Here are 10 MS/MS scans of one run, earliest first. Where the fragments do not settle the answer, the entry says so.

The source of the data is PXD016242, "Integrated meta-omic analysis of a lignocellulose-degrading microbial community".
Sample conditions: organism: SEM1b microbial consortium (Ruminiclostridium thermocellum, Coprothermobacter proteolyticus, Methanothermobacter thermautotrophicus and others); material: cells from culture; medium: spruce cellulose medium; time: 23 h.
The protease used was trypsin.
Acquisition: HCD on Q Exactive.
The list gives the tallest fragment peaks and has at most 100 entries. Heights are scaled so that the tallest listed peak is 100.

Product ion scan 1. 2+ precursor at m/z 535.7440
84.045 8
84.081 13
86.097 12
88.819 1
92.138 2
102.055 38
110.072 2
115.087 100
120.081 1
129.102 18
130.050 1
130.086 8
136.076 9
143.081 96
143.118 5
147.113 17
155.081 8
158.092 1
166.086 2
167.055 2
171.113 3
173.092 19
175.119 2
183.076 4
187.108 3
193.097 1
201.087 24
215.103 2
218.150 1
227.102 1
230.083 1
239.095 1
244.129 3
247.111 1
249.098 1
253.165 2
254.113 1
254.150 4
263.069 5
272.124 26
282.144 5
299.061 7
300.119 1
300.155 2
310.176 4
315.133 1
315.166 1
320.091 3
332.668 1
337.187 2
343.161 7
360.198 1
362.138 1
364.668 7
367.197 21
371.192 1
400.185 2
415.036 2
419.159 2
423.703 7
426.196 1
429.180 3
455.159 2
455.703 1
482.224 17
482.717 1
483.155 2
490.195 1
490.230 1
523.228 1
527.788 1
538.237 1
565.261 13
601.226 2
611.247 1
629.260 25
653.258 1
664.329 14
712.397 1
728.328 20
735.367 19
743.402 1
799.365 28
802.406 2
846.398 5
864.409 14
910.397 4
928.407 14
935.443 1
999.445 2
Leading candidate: AAEAVM[Oxidation]DGYK, 99%
Bond coverage: 9 of 9
Assigned peaks: 84.045: imm E-H2O, 84.081: imm K-NH3, 102.055: imm E, 115.087: a2, 129.102: y1-H2O, 130.086: y1-NH3, 136.076: imm Y, 143.081: b2, 143.118: int(AV-CO), 147.113: y1, 171.113: int(AV), 173.092: int(AE-CO), 183.076: int(AE-H2O), 201.087: int(AE), 244.129: a3, 247.111: int(VM[Oxidation]), 254.113: b3-H2O, 263.069: int(M[Oxidation]D), 272.124: b3, 282.144: int(EAV-H2O), 300.155: int(EAV), 310.176: y2, 315.133: y5^2+, 315.166: a4, 320.091: int(M[Oxidation]DG), 332.668: y6-CH4SO^2+, 343.161: b4, 362.138: int(VM[Oxidation]D), 364.668: y6^2+, 367.197: y3, 371.192: int(AEAV), 400.185: y7^2+, 419.159: int(VM[Oxidation]DG), 455.703: y8-H2O^2+, 482.224: y4, 483.155: int(M[Oxidation]DGY), 565.261: y5-CH4SO, 611.247: y5-H2O, 629.260: y5, 664.329: y6-CH4SO, 728.328: y6, 735.367: y7-CH4SO, 799.365: y7, 864.409: y8-CH4SO, 910.397: y8-H2O, 928.407: y8, 935.443: y9-CH4SO, 999.445: y9

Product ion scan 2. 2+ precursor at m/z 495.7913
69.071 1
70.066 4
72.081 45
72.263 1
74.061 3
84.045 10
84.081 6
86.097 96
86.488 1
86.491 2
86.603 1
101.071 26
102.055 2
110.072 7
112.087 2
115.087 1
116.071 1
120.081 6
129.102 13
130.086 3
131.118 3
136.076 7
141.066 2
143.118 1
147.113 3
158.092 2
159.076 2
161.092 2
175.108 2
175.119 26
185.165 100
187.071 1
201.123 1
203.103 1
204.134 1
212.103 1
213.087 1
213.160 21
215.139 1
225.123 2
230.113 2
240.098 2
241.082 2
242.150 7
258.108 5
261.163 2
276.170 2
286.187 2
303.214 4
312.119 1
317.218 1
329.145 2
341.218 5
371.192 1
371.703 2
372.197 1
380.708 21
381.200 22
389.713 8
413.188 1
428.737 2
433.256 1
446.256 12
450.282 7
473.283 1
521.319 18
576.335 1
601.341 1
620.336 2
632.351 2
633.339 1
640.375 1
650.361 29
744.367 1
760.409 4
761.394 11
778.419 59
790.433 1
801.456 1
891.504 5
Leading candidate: VIQEAFKR, 99%
Bond coverage: 7 of 7
Assigned peaks: 72.081: imm V, 84.045: imm E-H2O, 84.081: imm K-NH3, 86.097: imm L/I, 101.071: imm Q, 102.055: imm E, 112.087: imm R-NH3, 120.081: imm F, 158.092: y1-NH3, 175.119: y1, 185.165: a2, 213.160: b2, 230.113: int(QE-CO), 240.098: int(QE-H2O), 242.150: int(IQ), 258.108: int(QE), 261.163: y4^2+, 276.170: int(FK), 286.187: y2-NH3, 303.214: y2, 329.145: int(QEA), 341.218: b3, 371.192: int(IQE), 380.708: y6-H2O^2+, 381.200: y6-NH3^2+, 389.713: y6^2+, 433.256: y3-NH3, 446.256: y7^2+, 450.282: y3, 521.319: y4, 632.351: y5-H2O, 633.339: y5-NH3, 650.361: y5, 760.409: y6-H2O, 761.394: y6-NH3, 778.419: y6, 891.504: y7

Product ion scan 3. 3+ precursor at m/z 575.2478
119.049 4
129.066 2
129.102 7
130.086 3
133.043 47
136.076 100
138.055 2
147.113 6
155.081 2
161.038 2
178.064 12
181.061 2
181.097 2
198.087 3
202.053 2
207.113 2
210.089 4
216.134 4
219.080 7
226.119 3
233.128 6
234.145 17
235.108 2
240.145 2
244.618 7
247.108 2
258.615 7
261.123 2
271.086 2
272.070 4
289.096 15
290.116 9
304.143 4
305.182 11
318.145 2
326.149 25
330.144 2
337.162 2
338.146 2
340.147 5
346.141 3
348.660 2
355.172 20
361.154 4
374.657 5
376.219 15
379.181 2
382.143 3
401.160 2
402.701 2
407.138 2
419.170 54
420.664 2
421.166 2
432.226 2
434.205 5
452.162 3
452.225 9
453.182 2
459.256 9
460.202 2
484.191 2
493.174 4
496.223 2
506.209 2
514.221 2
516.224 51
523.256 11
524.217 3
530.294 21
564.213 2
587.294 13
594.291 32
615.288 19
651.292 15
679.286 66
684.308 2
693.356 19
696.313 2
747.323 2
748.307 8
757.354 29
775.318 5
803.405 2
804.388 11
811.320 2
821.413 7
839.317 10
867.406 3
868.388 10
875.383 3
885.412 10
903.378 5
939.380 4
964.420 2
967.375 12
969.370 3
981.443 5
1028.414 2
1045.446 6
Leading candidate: RM[Oxidation]DPYC[Carbamidomethyl]QYAM[Oxidation]AASK, 99%
Bond coverage: 12 of 13
Assigned peaks: 129.102: y1-H2O, 130.086: y1-NH3, 133.043: imm C(cam), 136.076: imm Y, 147.113: y1, 207.113: int(YA-CO), 210.089: b3^2+, 216.134: y2-H2O, 219.080: int(AM[Oxidation]), 233.128: int(PY-CO), 234.145: y2, 235.108: int(YA), 240.145: b2-CH4SO, 258.615: b4^2+, 261.123: int(PY), 289.096: int(C[Carbamidomethyl]Q), 290.116: int(AM[Oxidation]A), 304.143: b2, 305.182: y3, 340.147: b5^2+, 355.172: b3-CH4SO, 361.154: int(AM[Oxidation]AA), 376.219: y4, 379.181: y7^2+, 382.143: int(YAM[Oxidation]), 401.160: b3-H2O, 419.170: b3, 434.205: y8-H2O^2+, 452.162: int(YC[Carbamidomethyl]Q), 452.225: b4-CH4SO, 453.182: int(YAM[Oxidation]A), 459.256: y5-CH4SO, 484.191: b7^2+, 514.221: y9-H2O^2+, 516.224: b4, 523.256: y5, 530.294: y6-CH4SO, 594.291: y6, 615.288: b5-CH4SO, 651.292: a5, 679.286: b5, 693.356: y7-CH4SO, 757.354: y7, 775.318: b6-CH4SO, 811.320: a6, 821.413: y8-CH4SO, 839.317: b6, 867.406: y8-H2O, 868.388: y8-NH3, 885.412: y8, 903.378: b7-CH4SO, 939.380: a7, 967.375: b7, 981.443: y9-CH4SO, 1028.414: y9-NH3, 1045.446: y9

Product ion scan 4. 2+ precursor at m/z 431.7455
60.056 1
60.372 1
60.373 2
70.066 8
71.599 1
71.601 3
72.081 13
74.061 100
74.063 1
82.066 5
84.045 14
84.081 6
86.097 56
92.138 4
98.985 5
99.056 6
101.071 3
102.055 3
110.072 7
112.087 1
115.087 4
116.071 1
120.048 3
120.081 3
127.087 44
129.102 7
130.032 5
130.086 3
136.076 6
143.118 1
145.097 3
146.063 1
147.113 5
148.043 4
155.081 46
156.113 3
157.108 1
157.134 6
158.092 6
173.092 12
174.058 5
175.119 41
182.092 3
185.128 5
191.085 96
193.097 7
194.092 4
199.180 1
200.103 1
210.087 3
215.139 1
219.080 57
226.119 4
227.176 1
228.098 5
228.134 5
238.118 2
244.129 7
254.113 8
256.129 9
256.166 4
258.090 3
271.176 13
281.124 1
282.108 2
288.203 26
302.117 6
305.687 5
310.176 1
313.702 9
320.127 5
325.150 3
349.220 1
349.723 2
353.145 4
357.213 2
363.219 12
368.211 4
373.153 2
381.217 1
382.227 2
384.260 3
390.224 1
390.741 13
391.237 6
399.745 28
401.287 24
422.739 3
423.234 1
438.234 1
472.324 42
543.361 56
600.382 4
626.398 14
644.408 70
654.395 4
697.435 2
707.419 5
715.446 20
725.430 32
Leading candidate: M[Oxidation]ATAAILR, 95%
Bond coverage: 7 of 7
Assigned peaks: 74.061: imm T, 86.097: imm L/I, 112.087: imm R-NH3, 120.048: a1, 145.097: int(AT-CO), 155.081: b2-CH4SO, 157.108: y1-H2O, 157.134: int(AI-CO), 158.092: y1-NH3, 173.092: int(AT), 175.119: y1, 185.128: int(AI), 191.085: a2, 199.180: int(IL-CO), 219.080: b2, 226.119: int(ATA-H2O), 227.176: int(IL), 244.129: int(ATA), 256.129: b3-CH4SO, 256.166: int(AAI), 271.176: y2-NH3, 288.203: y2, 302.117: b3-H2O, 313.702: y6-H2O^2+, 320.127: b3, 349.220: y7-H2O^2+, 357.213: int(TAAI), 373.153: b4-H2O, 384.260: y3-NH3, 399.745: precursor-CH4SO^2+, 401.287: y3, 422.739: precursor-H2O^2+, 423.234: precursor-NH3^2+, 472.324: y4, 543.361: y5, 626.398: y6-H2O, 644.408: y6, 697.435: y7-H2O, 715.446: y7

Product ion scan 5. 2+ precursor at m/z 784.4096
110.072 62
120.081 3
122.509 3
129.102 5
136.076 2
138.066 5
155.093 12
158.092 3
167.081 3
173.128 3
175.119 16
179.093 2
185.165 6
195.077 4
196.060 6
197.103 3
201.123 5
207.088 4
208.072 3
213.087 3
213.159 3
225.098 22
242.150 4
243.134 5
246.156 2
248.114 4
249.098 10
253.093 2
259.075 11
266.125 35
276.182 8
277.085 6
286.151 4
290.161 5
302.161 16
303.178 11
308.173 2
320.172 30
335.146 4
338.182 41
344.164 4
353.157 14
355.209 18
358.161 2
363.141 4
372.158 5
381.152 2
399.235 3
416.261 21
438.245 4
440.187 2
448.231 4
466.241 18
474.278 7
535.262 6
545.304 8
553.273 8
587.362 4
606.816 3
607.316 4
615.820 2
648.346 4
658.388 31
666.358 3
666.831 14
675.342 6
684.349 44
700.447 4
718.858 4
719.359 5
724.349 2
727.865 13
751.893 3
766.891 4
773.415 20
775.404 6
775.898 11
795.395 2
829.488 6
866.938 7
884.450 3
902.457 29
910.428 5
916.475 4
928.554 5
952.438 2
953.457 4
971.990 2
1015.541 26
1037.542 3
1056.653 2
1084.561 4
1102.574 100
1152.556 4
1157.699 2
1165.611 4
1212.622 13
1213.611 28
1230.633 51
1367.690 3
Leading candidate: LSHQSLEDLELGAR, 99%
Bond coverage: 13 of 13
Assigned peaks: 110.072: imm H, 158.092: y1-NH3, 173.128: a2, 175.119: y1, 197.103: int(SH-CO), 201.123: b2, 207.088: int(SH-H2O), 225.098: int(SH), 242.150: int(LGA), 243.134: int(LE), 246.156: y2, 266.125: int(HQ), 286.151: y3-NH3, 303.178: y3, 320.172: b3-H2O, 335.146: int(SHQ-H2O), 338.182: b3, 353.157: int(SHQ), 358.161: int(LED), 399.235: y4-NH3, 416.261: y4, 438.245: a4, 440.187: int(SHQS), 448.231: b4-H2O, 466.241: b4, 535.262: b5-H2O, 545.304: y5, 553.273: b5, 606.816: y11-H2O^2+, 607.316: y11-H2O^2+ isotope, 615.820: y11^2+, 648.346: b6-H2O, 658.388: y6, 666.358: b6, 675.342: y12-H2O^2+, 684.349: y12^2+, 718.858: y13-H2O^2+, 719.359: y13-H2O^2+ isotope, 727.865: y13^2+, 773.415: y7, 775.404: precursor-H2O^2+, 775.898: precursor-NH3^2+, 795.395: b7, 884.450: y8-H2O, 902.457: y8, 910.428: b8, 1015.541: y9, 1084.561: y10-H2O, 1102.574: y10, 1152.556: b10, 1212.622: y11-H2O, 1213.611: y11-NH3, 1230.633: y11, 1367.690: y12

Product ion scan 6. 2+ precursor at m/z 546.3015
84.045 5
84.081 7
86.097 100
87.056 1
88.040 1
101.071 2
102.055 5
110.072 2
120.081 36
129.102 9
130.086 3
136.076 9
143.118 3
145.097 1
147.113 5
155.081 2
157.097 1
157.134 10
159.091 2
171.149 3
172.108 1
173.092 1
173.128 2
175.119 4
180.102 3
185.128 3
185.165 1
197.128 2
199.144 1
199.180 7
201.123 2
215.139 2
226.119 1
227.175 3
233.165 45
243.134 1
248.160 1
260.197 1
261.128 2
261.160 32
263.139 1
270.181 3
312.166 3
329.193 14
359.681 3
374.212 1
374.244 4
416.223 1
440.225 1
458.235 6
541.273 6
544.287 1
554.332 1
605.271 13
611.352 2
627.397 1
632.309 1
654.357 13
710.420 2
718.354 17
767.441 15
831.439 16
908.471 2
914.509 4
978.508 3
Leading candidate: TPVFC[Carbamidomethyl]LINK, 35%; or something unlisted, 65%
Assigned peaks: 84.081: imm K-NH3, 86.097: imm L/I, 87.056: imm N, 120.081: imm F, 129.102: y1-H2O, 130.086: y1-NH3, 147.113: y1, 197.128: int(PV), 199.180: int(LI-CO), 227.175: int(LI), 261.160: y2, 270.181: a3, 374.244: y3, 605.271: b5, 718.354: b6, 831.439: b7

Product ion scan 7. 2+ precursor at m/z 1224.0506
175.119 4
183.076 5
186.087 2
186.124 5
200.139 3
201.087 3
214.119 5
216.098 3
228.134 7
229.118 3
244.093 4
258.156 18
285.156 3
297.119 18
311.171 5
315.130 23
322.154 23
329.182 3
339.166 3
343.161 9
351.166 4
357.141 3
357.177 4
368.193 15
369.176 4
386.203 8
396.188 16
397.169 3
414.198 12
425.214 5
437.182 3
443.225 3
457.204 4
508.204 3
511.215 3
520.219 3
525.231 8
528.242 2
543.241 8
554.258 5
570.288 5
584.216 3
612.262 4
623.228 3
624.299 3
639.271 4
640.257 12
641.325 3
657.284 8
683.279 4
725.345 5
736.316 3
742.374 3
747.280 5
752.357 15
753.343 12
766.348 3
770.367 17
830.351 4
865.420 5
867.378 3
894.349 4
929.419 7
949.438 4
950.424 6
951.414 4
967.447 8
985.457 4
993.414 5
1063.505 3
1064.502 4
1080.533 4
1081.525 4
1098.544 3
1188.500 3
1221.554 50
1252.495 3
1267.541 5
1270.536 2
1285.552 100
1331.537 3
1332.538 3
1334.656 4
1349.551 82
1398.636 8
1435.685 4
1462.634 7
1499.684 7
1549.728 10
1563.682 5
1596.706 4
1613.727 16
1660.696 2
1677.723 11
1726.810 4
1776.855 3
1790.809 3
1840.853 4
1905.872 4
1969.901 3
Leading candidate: EANVENINTIPGSDVFYM[Oxidation]DM[Oxidation]R, 99%
Bond coverage: 17 of 20
Assigned peaks: 175.119: y1, 183.076: b2-H2O, 186.087: int(AN), 186.124: int(NV-CO), 200.139: int(NI-CO), 201.087: b2, 214.119: int(NV), 216.098: int(NT), 228.134: int(NI), 229.118: int(VE), 244.093: int(EN), 258.156: y2-CH4SO, 285.156: int(ANV), 297.119: b3-H2O, 311.171: int(INT-H2O), 315.130: b3, 322.154: y2, 329.182: int(INT), 339.166: int(ENI-H2O), 343.161: int(NVE), 357.141: int(PGSD), 357.177: int(ENI), 386.203: a4, 396.188: b4-H2O, 397.169: b4-NH3, 414.198: b4, 437.182: y3, 443.225: int(NINT), 457.204: int(NVEN), 520.219: y4-CH4SO, 525.231: b5-H2O, 543.241: b5, 584.216: y4, 639.271: b6-H2O, 640.257: b6-NH3, 657.284: b6, 683.279: y5-CH4SO, 742.374: a7, 747.280: y5, 752.357: b7-H2O, 753.343: b7-NH3, 770.367: b7, 830.351: y6-CH4SO, 867.378: b8-NH3, 894.349: y6, 929.419: y7-CH4SO, 967.447: b9-H2O, 985.457: b9, 993.414: y7, 1080.533: b10-H2O, 1081.525: b10-NH3, 1098.544: b10, 1188.500: y10-CH4SO, 1252.495: y10, 1285.552: y11-CH4SO, 1331.537: y11-H2O, 1332.538: y11-H2O isotope, 1349.551: y11, 1398.636: y12-CH4SO, 1462.634: y12, 1499.684: y13-CH4SO, 1563.682: y13, 1613.727: y14-CH4SO, 1660.696: y14-NH3, 1677.723: y14, 1726.810: y15-CH4SO, 1790.809: y15, 1840.853: y16-CH4SO, 1969.901: y17-CH4SO

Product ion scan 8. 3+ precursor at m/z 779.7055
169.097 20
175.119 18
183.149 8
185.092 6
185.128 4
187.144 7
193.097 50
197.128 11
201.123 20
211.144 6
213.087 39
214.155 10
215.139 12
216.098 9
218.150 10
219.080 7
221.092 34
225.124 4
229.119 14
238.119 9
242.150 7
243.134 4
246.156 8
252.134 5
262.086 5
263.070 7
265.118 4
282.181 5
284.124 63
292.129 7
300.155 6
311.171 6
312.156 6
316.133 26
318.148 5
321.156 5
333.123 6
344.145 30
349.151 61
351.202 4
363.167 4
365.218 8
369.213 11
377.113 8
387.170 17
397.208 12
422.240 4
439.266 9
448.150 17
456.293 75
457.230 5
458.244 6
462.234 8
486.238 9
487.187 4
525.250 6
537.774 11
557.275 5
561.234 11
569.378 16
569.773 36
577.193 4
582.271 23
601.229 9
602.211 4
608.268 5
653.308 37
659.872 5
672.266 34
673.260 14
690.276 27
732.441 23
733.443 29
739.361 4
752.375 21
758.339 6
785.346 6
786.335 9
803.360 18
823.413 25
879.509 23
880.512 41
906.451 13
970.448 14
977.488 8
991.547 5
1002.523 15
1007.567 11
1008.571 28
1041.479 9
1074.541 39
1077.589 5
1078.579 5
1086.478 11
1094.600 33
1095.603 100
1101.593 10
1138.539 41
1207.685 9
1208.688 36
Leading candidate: EIDM[Oxidation]NAIPDALPAM[Oxidation]AVAGC[Carbamidomethyl]FAK, 99%
Bond coverage: 14 of 21
Assigned peaks: 201.123: y2-NH3, 215.139: a2, 218.150: y2, 225.124: b2-H2O, 242.150: int(AVA), 243.134: b2, 282.181: int(AIP), 284.124: int(PDA), 300.155: int(DAL), 316.133: int(PAM[Oxidation]), 318.148: int(M[Oxidation]AV), 333.123: int(M[Oxidation]NA), 365.218: y3, 377.113: int(DM[Oxidation]N), 387.170: int(PAM[Oxidation]A), 397.208: int(AIPD), 448.150: int(DM[Oxidation]NA), 486.238: int(PAM[Oxidation]AV), 487.187: b4-H2O, 525.250: y4, 537.774: y11-CH4SO^2+, 557.275: int(PAM[Oxidation]AVA), 569.773: y11^2+, 582.271: y5, 601.229: b5-H2O, 602.211: b5-NH3, 653.308: y6, 672.266: b6-H2O, 690.276: b6, 739.361: b7-CH4SO, 752.375: y7, 785.346: b7-H2O, 786.335: b7-NH3, 803.360: b7, 823.413: y8, 906.451: y9-CH4SO, 970.448: y9, 977.488: y10-CH4SO, 1041.479: y10, 1074.541: y11-CH4SO, 1086.478: b10, 1138.539: y11

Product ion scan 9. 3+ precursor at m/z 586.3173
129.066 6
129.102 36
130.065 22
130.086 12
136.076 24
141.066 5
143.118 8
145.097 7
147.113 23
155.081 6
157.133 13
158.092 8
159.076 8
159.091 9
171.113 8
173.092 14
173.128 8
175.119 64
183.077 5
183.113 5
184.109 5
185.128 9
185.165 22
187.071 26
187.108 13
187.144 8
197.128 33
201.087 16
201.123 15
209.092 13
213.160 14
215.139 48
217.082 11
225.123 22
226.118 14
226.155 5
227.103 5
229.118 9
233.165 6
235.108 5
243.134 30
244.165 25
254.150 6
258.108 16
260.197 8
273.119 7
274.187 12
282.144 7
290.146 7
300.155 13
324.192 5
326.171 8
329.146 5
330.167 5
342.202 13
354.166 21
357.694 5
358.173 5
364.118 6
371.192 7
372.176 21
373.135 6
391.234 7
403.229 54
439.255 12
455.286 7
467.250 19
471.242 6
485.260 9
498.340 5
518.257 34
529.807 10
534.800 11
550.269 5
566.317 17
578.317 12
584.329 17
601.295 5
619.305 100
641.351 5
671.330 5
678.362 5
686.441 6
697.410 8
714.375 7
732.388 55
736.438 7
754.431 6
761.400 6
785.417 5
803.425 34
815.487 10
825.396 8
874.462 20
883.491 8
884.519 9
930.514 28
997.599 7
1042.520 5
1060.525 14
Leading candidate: ELEIVLGEAALTDLDR, 99%
Bond coverage: 14 of 15
Assigned peaks: 143.118: int(LG-CO), 157.133: int(AL-CO), 158.092: y1-NH3, 159.076: int(GE-CO), 171.113: int(LG), 173.092: int(EA-CO), 175.119: y1, 183.077: int(EA-H2O), 185.128: int(AL), 185.165: int(IV-CO), 187.071: int(GE), 201.087: int(EA), 201.123: int(DL-CO), 213.160: int(IV), 215.139: a2, 217.082: int(TD), 225.123: b2-H2O, 229.118: int(DL), 243.134: b2, 258.108: int(GEA), 273.119: y2-NH3, 282.144: int(LGE-H2O), 290.146: y2, 300.155: int(LGE), 324.192: int(EIV-H2O), 329.146: int(GEAA), 330.167: int(LTD), 342.202: int(EIV), 354.166: b3-H2O, 357.694: y6-H2O^2+, 371.192: int(LGEA), 372.176: b3, 403.229: y3, 455.286: int(LEIV), 467.250: b4-H2O, 485.260: b4, 518.257: y4, 566.317: b5-H2O, 584.329: b5, 601.295: y5-H2O, 619.305: y5, 697.410: b6, 714.375: y6-H2O, 732.388: y6, 754.431: b7, 785.417: y7-H2O, 803.425: y7, 874.462: y8, 1042.520: y10-H2O, 1060.525: y10

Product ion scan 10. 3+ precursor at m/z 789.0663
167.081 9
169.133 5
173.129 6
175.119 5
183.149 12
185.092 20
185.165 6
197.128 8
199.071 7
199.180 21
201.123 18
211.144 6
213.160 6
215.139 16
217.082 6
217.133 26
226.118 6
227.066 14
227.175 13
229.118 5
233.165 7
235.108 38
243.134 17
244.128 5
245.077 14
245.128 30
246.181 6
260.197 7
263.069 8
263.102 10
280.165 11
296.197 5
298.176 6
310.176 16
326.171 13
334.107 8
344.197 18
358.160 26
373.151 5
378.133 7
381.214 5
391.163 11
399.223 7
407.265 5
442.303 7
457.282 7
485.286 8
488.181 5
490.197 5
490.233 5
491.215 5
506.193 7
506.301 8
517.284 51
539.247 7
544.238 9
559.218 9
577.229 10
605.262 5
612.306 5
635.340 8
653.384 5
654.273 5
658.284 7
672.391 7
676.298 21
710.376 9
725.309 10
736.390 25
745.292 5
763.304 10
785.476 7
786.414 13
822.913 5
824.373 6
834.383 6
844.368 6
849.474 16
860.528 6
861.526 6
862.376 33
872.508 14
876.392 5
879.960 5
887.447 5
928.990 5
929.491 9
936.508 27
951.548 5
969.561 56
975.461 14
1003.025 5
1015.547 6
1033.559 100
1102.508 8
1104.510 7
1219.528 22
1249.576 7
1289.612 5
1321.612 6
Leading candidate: VSGVM[Oxidation]DAWLEDIPSITEM[Oxidation]LVK, 99%
Bond coverage: 15 of 20
Assigned peaks: 226.118: b3-H2O, 244.128: b3, 246.181: y2, 280.165: int(IPS-H2O), 298.176: int(IPS), 326.171: int(DIP), 334.107: int(M[Oxidation]DA), 358.160: int(LED), 373.151: int(DAW), 378.133: int(TEM[Oxidation]), 391.163: int(SGVM[Oxidation]), 399.223: int(PSIT), 442.303: y4-CH4SO, 485.286: y9-CH4SO^2+, 490.233: b5, 491.215: int(ITEM[Oxidation]), 506.301: y4, 517.284: y9^2+, 544.238: int(WLED), 605.262: b6, 635.340: y5, 658.284: b7-H2O, 672.391: y6-CH4SO, 676.298: b7, 736.390: y6, 785.476: y7-CH4SO, 834.383: a8, 844.368: b8-H2O, 849.474: y7, 862.376: b8, 872.508: y8-CH4SO, 936.508: y8, 969.561: y9-CH4SO, 975.461: b9, 1015.547: y9-H2O, 1033.559: y9, 1104.510: b10, 1219.528: b11